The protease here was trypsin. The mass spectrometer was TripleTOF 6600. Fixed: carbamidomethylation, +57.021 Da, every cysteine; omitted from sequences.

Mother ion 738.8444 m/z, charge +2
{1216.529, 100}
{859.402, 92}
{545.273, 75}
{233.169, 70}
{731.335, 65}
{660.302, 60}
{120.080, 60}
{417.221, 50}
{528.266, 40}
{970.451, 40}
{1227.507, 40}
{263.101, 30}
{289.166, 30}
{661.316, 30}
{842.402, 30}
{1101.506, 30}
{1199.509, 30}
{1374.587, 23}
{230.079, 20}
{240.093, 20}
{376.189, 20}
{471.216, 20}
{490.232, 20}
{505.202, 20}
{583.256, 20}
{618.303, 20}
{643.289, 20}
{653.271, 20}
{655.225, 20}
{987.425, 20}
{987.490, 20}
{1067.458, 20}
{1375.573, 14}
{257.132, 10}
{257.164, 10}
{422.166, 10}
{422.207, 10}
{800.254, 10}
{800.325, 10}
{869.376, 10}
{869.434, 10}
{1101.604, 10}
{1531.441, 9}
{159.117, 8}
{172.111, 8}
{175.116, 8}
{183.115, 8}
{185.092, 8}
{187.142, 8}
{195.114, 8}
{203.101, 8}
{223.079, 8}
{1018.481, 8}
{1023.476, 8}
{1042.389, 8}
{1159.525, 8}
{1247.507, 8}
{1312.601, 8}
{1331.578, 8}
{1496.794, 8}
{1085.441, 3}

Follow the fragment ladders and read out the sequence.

The uncharged mass of the precursor at m/z 738.8444 (2+) is 1475.674 Da.

y series from the C-terminal end, starting value H2O + H+ (19.018):
y1 175.116: +156.098 = R
y2 289.166: +114.050 = N
y3 417.221: +128.055 = Q
y4 545.273: +128.052 = Q
y5 660.302: +115.029 = D
y6 731.335: +71.033 = A
y7 859.402: +128.067 = Q
y9 1101.506: +242.104 = a gap that could be N + Q
y10 1216.529: +115.023 = D
Remainder from the last y ion to MH+: 260.15 = a gap that could be F + L/I

b ions: N-terminus first, starting mass one proton (1.007):
b 376.189: +375.182 = residues not identified by this step
b 490.232: +114.043 = N

The complement of y 859.402 lies 128.05 from b 490.232: Q

What the steps support is <gap 260.15>DNQQADQQNR; they leave the rest open.

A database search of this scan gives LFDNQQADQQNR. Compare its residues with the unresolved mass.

Gap 260.15 -> LF (260.152)
Its calculated mass is 1475.675 Da, and the precursor gives 1475.674.

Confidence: very high, 99%
Identified fragments: 175.116: y1, 289.166: y2, 417.221: y3, 545.273: y4, 660.302: y5, 731.335: y6, 859.402: y7, 1101.506: y9, 1216.529: y10, 376.189: b3, 490.232: b4, 643.289: y5-NH3, 970.451: y8-NH3, 1199.509: y10-NH3, 233.169: a2, 230.079: int. DN, 263.101: int. FD, 505.202: int. FDNQ, 120.080: F immonium